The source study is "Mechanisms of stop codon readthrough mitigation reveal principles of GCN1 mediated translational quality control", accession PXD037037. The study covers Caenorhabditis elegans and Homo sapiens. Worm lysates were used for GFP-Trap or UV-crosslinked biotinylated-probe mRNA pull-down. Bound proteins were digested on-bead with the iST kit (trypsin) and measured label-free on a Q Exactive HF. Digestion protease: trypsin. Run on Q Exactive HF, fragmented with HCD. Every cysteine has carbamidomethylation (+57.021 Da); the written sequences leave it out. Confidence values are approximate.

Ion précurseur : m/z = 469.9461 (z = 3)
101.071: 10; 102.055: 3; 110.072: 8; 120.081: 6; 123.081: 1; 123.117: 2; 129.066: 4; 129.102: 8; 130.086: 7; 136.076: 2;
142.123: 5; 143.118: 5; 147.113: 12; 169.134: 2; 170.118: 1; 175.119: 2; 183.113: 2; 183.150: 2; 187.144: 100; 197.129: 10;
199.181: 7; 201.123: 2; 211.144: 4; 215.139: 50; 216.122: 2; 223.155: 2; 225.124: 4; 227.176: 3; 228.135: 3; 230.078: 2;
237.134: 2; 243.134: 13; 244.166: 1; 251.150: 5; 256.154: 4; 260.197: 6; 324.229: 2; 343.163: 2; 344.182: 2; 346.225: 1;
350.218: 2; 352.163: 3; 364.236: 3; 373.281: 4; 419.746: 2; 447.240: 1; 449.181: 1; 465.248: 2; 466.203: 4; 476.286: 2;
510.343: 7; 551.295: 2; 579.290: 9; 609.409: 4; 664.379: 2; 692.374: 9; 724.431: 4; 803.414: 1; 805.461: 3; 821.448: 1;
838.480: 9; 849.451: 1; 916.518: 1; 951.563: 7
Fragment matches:
y3(2+)	187.14
b2	215.14
internal IE	243.13
y1	147.11
b2-H2O	197.13
y7	838.48
imm H	110.07
y1-H2O	129.10
y8	951.56
internal IL-CO	199.18
y1-NH3	130.09
y4	510.34
y2	260.20
internal HL	251.15
internal NDVH	466.20
y3	373.28
internal IE-H2O	225.12
y6	724.43
y5	609.41
imm E	102.06
internal DVH	352.16
internal HLI	364.24
internal IL	227.18
internal LN	228.14
internal VHL	350.22
internal DVHL	465.25
internal HL-CO	223.16
b3	344.18
internal LND	343.16
internal ND	230.08
y7(2+)	419.75
y8(2+)	476.29
internal VH	237.13
y7-NH3	821.45
Rank 1: TIEILNDVHLIK
Confidence in the match: confident, 99%
Mods: none; Theoretical neutral mass: 1406.8133 Da; Error: +2.2 ppm; Matched intensity: 76%; Protein match: Large ribosomal subunit protein uL10 (rplp-0, Q93572); Position in protein: 151-162; Observed mass: 1406.816 Da; Order not fixed by the main ion series: T1-I2